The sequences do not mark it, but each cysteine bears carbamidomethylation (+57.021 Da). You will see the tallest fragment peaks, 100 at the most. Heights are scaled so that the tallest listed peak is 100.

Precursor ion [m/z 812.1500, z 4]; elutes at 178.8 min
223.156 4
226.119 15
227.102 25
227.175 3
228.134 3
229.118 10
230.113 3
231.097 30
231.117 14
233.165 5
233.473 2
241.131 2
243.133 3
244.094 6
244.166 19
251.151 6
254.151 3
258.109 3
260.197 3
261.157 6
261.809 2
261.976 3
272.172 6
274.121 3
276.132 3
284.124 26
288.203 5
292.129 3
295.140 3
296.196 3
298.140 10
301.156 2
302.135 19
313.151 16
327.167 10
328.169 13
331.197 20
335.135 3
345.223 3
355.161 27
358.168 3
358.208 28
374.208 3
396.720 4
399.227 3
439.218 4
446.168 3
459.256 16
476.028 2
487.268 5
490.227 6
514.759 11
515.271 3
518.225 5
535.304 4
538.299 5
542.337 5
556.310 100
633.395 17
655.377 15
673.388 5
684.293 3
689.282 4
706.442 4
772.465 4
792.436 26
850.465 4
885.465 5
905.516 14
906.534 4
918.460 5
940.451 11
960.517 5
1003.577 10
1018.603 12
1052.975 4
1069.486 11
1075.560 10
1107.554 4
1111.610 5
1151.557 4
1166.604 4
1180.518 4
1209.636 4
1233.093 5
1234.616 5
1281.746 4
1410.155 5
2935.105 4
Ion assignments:
| m/z | ion |
|---|---|
| 244.166 | y2 |
| 331.197 | y3 |
| 459.256 | y4 |
| 556.310 | y5 |
| 655.377 | y6 |
| 792.436 | y7 |
| 396.720 | y7^2 |
| 905.516 | y8 |
| 1018.603 | y9 |
| 918.460 | y15^2 |
| 1151.557 | y19^2 |
| 1233.093 | y20^2 |
| 1410.155 | y24^2 |
| 940.451 | y24^3 |
| 231.117 | b2 |
| 328.169 | b3 |
| 538.299 | y5-H2O |
| 258.109 | internal-EGA |
| 284.124 | internal-PEG |
| 292.129 | internal-GAY |
| 295.140 | internal-PQS-H2O |
| 296.196 | internal-VPV |
| 313.151 | internal-PQS |
| 355.161 | internal-PEGA |
| 518.225 | internal-PEGAY |
Best match: MVPVPEGAYGN[Deamidated]FFEEHCYVILHVPQSPK (confidence 85%); or MVPVPEGAYGNFFEEHCYVILHVPQSPK as its M+1 isotope (confidence 5%)
PTMs: deamidation on N11
Elemental formula: C150H217N35O42S2
Theoretical neutral mass: 3244.5362 Da
Error: +10.7 ppm
Bonds covered: 14 of 27
Source protein: Villin-like protein (VILL, O15195)
Taxon: Homo sapiens
Neutral mass: 3244.571 Da
Residues whose order the peaks leave open: M1-V2, P5-A8, G10-F13, E14-V19, P27-K28

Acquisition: The biological source of the sample is Homo sapiens. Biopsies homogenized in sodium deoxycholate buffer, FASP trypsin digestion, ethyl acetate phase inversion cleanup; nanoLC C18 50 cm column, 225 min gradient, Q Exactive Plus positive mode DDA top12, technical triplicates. The peptides result from digestion with trypsin. Frag. method: HCD.